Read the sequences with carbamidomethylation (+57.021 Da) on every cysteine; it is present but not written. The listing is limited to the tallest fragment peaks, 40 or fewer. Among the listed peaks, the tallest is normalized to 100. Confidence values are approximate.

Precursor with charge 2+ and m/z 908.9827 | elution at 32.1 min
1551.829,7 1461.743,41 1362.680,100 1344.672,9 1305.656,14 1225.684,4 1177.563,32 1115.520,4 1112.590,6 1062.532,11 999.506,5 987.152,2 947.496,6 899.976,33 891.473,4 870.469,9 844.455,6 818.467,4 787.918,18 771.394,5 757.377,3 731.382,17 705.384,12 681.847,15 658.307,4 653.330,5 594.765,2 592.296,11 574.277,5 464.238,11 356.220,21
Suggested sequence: ELLVGKDDELLQTDTK (firm, 99%)
Modifications: none; Elemental formula: C78H133N19O30; Theoretical neutral mass: 1815.9466 Da; Error: +2.4 ppm; Intensity explained: 93%; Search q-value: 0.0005; Measured neutral mass: 1815.951 Da
Identified fragments:
1551.829,7[?] 1461.743,41[y13] 1362.680,100[y12] 1344.672,9[y12-H2O] 1305.656,14[y11] 1225.684,4[b11] 1177.563,32[y10] 1115.520,4[?] 1112.590,6[b10] 1062.532,11[y9] 999.506,5[b9] 987.152,2[?] 947.496,6[y8] 899.976,33[precursor-H2O(2+)] 891.473,4[?] 870.469,9[b8] 844.455,6[y15(2+)] 818.467,4[y7] 787.918,18[y14(2+)] 771.394,5[?] 757.377,3[?] 731.382,17[y13(2+)] 705.384,12[y6] 681.847,15[y12(2+)] 658.307,4[?] 653.330,5[y11(2+)] 594.765,2[?] 592.296,11[y5] 574.277,5[y5-H2O] 464.238,11[y4] 356.220,21[b3]

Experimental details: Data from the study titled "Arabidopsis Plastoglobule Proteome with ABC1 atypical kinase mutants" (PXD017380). The biological source of the sample is Arabidopsis thaliana. Conditions of this sample: strain: Col-0; time: 2.5 weeks growth; medium: soil, 16 hour photoperiod. Proteins were proteolysed with trypsin. MS/MS acquired on Q Exactive.